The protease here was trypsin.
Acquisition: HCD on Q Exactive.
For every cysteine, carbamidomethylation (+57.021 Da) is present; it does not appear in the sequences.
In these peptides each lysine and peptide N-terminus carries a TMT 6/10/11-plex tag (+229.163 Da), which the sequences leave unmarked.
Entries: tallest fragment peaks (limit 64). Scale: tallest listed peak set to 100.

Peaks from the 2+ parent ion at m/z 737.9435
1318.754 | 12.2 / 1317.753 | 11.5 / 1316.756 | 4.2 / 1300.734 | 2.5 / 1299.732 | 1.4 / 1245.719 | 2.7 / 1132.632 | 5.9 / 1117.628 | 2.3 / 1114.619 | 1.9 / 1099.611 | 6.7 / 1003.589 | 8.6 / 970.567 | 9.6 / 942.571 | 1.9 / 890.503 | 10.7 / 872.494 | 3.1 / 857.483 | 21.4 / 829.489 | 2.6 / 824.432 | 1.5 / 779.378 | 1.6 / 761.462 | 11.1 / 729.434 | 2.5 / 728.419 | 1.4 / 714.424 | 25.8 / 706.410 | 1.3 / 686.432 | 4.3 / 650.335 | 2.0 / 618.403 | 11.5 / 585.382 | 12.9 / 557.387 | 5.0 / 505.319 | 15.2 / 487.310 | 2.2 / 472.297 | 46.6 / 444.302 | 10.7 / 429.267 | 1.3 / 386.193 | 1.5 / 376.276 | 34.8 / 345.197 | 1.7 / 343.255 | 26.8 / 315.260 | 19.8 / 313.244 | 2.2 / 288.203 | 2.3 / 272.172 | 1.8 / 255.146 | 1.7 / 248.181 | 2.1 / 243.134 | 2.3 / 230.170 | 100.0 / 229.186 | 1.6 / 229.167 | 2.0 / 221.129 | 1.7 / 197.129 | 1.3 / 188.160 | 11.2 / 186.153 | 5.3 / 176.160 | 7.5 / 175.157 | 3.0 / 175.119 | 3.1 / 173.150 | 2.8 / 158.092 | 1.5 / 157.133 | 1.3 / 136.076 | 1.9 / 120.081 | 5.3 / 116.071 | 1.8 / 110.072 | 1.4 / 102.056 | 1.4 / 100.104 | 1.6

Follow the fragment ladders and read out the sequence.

For the precursor at m/z 737.9435 in charge state 2+, the neutral mass is 1473.872 Da.

Beginning at water plus a proton (19.018), read the y ions from the C-terminus:
y1 376.276: +357.258 = K(+229.16)
y2 505.319: +129.043 = E
y3 618.403: +113.084 = L/I
y4 761.462: +143.059 = E(+14.02)
y5 890.503: +129.041 = E
y6 1003.589: +113.086 = L/I
y7 1132.632: +129.043 = E
End of the y ladder to MH+: 342.25 = L/I with the terminal +229.16

b series from the N-terminal end, starting value H+ (1.007):
b1 343.255: +342.248 = L/I with the terminal +229.16
b2 472.297: +129.042 = E
b3 585.382: +113.085 = L/I
b4 714.424: +129.042 = E
b5 857.483: +143.059 = E(+14.02)
b6 970.567: +113.084 = L/I
b7 1099.611: +129.044 = E
Difference between MH+ less water and the last b ion: 357.26 = K(+229.16)

Match = LEIEE(+14.02)LEK, mass (calc.) = 1473.870 Da. These steps cannot tell L from I.

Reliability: very likely
Ions assigned: 230.170 (cleaved tag), 472.297 (b2), 376.276 (y1), 343.255 (b1), 714.424 (b4), 857.483 (b5), 315.260 (a1), 505.319 (y2), 585.382 (b3), 618.403 (y3), 761.462 (y4), 444.302 (a2), 890.503 (y5), 970.567 (b6), 1003.589 (y6), 1099.611 (b7), 1132.632 (y7), 557.387 (a3), 686.432 (a4), 872.494 (y5-H2O), 829.489 (a5), 729.434 (prec-NH3++), 243.134 (EI internal), 487.310 (y2-H2O), 942.571 (a6), 1114.619 (y7-H2O), 386.193 (IEE(+14.02) internal), 102.056 (E immonium)